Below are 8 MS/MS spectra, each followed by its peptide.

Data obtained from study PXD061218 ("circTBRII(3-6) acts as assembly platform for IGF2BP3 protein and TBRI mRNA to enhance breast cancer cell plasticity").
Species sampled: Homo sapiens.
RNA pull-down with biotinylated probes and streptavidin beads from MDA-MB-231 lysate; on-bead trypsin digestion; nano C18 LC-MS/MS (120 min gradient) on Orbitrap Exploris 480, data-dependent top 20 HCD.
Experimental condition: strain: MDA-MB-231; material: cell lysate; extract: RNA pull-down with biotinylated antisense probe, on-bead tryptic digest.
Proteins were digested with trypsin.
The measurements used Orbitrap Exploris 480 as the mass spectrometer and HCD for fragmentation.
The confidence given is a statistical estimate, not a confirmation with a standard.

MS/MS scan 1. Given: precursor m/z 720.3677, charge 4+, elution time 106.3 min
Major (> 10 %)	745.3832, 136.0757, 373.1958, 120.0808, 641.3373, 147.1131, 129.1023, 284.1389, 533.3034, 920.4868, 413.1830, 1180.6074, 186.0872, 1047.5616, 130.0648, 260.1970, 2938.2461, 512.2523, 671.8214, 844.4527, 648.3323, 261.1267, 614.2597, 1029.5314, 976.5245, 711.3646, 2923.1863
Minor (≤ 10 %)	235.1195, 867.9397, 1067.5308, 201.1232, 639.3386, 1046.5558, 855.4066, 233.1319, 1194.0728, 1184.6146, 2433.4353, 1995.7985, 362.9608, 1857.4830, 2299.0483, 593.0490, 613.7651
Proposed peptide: M[+15.9949]LPKPGTYYLPWEVSAGQVPDGSTLR 90%
What each peak is: 533.3034 = y5, 648.3323 = y6, 745.3832 = y7, 373.1958 = y7++, 844.4527 = y8, 1029.5314 = y10, 261.1267 = b2, 1067.5308 = b9, 1180.6074 = b10, 639.3386 = b11++, 233.1319 = a2, 186.0872 = int GQ, 284.1389 = int PW, 413.1830 = int PWE, 512.2523 = int PWEV, 136.0757 = imm(Y)

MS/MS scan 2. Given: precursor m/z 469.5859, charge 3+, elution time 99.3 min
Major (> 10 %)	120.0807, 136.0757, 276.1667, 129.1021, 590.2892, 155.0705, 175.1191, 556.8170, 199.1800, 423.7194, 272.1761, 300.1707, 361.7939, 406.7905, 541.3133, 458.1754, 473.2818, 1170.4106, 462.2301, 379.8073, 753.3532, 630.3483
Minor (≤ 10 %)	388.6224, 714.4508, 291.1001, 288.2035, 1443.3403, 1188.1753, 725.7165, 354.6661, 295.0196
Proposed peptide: LWLQLYQADTR 99%
What each peak is: 175.1191 = y1, 276.1667 = y2, 462.2301 = y4, 590.2892 = y5, 753.3532 = y6, 300.1707 = b2, 541.3133 = b4, 272.1761 = a2, 136.0757 = imm(Y)

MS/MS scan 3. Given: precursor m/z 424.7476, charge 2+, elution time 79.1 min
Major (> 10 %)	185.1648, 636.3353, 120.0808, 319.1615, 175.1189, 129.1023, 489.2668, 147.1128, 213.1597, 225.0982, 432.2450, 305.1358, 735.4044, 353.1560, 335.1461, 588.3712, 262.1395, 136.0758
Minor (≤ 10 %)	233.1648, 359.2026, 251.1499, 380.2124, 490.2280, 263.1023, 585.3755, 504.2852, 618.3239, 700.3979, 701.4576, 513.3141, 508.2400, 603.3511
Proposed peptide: LVFGIGDK 99%
What each peak is: 147.1128 = y1, 262.1395 = y2, 319.1615 = y3, 432.2450 = y4, 489.2668 = y5, 636.3353 = y6, 735.4044 = y7, 213.1597 = b2, 129.1023 = y1-H2O, 618.3239 = y6-H2O, 359.2026 = y7-H2O++, 185.1648 = a2, 120.0808 = imm(F)

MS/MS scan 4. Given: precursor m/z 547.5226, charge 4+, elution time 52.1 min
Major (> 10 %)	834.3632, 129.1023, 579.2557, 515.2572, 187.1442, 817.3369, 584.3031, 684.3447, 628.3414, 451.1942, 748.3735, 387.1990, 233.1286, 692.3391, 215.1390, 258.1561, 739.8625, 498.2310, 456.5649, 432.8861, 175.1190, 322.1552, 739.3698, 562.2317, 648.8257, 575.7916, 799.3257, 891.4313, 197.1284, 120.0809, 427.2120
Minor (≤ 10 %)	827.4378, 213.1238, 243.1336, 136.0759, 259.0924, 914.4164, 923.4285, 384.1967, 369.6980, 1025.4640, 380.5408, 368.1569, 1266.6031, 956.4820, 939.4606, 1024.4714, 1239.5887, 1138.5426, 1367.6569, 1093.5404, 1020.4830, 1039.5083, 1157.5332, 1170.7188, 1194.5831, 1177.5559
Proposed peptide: KTLEEEAKTHEAQIQEM[+15.9949]R 99%
What each peak is: 175.1190 = y1, 322.1552 = y2, 451.1942 = y3, 579.2557 = y4, 692.3391 = y5, 891.4313 = y7, 1020.4830 = y8, 1157.5332 = y9, 584.3031 = b10++, 648.8257 = b11++, 432.8861 = b11+++, 684.3447 = b12++, 456.5649 = b12+++, 748.3735 = b13++, 258.1561 = y2-CH4SO, 387.1990 = y3-CH4SO, 515.2572 = y4-CH4SO, 562.2317 = y4-NH3, 628.3414 = y5-CH4SO, 827.4378 = y7-CH4SO, 956.4820 = y8-CH4SO, 1093.5404 = y9-CH4SO, 1194.5831 = y10-CH4SO, 914.4164 = y15-NH3++, 213.1238 = b2-NH3, 575.7916 = b10-NH3++, 739.3698 = b13-H2O++, 739.8625 = b13-NH3++, 368.1569 = int THE

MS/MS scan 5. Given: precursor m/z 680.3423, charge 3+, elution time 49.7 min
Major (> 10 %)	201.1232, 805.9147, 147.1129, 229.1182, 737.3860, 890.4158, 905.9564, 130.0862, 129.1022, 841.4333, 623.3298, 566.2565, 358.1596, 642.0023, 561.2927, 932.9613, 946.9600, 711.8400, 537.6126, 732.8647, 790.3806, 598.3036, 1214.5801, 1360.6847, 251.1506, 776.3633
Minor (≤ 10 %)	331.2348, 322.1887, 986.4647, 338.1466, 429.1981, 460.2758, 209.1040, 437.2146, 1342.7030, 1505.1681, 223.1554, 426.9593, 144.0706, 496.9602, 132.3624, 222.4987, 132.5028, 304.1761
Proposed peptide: DLEAHIDSANKNRDEAIK 99%
What each peak is: 147.1129 = y1, 331.2348 = y3, 460.2758 = y4, 623.3298 = y11++, 1360.6847 = y12, 737.3860 = y13++, 805.9147 = y14++, 841.4333 = y15++, 561.2927 = y15+++, 905.9564 = y16++, 642.0023 = y17+++, 229.1182 = b2, 358.1596 = b3, 429.1981 = b4, 566.2565 = b5, 732.8647 = b13++, 790.3806 = b14++, 890.4158 = b16++, 946.9600 = b17++, 129.1022 = y1-H2O, 130.0862 = y1-NH3, 776.3633 = b7-H2O, 201.1232 = a2, 209.1040 = int AH, 223.1554 = int HI-CO, 251.1506 = int HI, 322.1887 = int AHI, 338.1466 = int EAH, 437.2146 = int AHID

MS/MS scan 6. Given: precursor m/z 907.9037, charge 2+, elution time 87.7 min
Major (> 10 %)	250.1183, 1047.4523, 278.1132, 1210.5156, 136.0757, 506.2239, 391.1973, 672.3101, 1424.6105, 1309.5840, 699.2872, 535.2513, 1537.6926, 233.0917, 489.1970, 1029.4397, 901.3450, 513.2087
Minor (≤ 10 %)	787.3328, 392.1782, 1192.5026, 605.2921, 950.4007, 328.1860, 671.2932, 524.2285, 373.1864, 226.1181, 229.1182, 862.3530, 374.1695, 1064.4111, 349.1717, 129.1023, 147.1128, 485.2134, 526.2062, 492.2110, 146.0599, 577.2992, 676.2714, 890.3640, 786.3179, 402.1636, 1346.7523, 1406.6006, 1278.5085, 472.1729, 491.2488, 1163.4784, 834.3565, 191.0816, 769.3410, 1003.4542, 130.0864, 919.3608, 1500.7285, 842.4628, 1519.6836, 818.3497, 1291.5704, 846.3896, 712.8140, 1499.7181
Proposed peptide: NYLDVYPYDHWSDK 99%
What each peak is: 147.1128 = y1, 349.1717 = y3, 535.2513 = y4, 672.3101 = y5, 787.3328 = y6, 950.4007 = y7, 1047.4523 = y8, 524.2285 = y8++, 1210.5156 = y9, 1309.5840 = y10, 1424.6105 = y11, 712.8140 = y11++, 1537.6926 = y12, 278.1132 = b2, 391.1973 = b3, 506.2239 = b4, 605.2921 = b5, 129.1023 = y1-H2O, 130.0864 = y1-NH3, 1029.4397 = y8-H2O, 1192.5026 = y9-H2O, 1291.5704 = y10-H2O, 1406.6006 = y11-H2O, 1519.6836 = y12-H2O, 373.1864 = b3-H2O, 374.1695 = b3-NH3, 489.1970 = b4-NH3, 250.1183 = a2, 577.2992 = a5, 229.1182 = int LD, 328.1860 = int LDV, 392.1782 = int YLD, 491.2488 = int YLDV, 513.2087 = int PYDH, 526.2062 = int DHWS, 699.2872 = int PYDHW, 786.3179 = int PYDHWS, 136.0757 = imm(Y)

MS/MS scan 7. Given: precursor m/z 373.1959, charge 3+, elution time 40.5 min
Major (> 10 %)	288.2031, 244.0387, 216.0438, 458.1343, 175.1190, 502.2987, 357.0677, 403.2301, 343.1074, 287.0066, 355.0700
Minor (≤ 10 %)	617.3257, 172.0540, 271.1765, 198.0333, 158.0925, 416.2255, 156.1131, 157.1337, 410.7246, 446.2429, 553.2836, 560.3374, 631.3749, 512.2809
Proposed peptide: EPALGPHGPSR 90%
What each peak is: 175.1190 = y1, 416.2255 = y4, 553.2836 = y5, 410.7246 = y8++, 446.2429 = y9++, 158.0925 = y1-NH3

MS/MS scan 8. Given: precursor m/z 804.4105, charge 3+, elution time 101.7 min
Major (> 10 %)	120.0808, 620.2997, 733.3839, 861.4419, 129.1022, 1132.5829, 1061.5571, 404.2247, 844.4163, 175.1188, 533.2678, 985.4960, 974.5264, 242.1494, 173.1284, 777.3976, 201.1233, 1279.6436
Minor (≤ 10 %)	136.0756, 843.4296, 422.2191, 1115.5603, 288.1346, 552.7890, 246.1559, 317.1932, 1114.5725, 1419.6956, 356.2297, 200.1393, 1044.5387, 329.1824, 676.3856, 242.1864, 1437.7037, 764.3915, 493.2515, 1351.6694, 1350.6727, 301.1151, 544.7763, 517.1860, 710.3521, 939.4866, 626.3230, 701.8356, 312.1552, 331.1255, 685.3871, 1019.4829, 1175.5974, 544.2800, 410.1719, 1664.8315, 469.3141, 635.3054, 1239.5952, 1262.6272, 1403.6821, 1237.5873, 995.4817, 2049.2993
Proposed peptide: LKNISENADFFASLQLSESAAR 99%
What each peak is: 175.1188 = y1, 246.1559 = y2, 317.1932 = y3, 404.2247 = y4, 533.2678 = y5, 620.2997 = y6, 733.3839 = y7, 861.4419 = y8, 974.5264 = y9, 1061.5571 = y10, 242.1864 = b2, 356.2297 = b3, 469.3141 = b4, 685.3871 = b6, 985.4960 = b9, 493.2515 = b9++, 1279.6436 = b11, 1350.6727 = b12, 1437.7037 = b13, 843.4296 = y8-H2O, 844.4163 = y8-NH3, 422.2191 = y8-H2O++, 1044.5387 = y10-NH3, 1115.5603 = y11-NH3, 1419.6956 = b13-H2O, 710.3521 = b13-H2O++, 173.1284 = int IS-CO, 201.1233 = int IS, 242.1494 = int LQ, 301.1151 = int NAD, 329.1824 = int SLQ, 331.1255 = int SEN, 410.1719 = int DFF, 120.0808 = imm(F), 1351.6694 = b12 isotope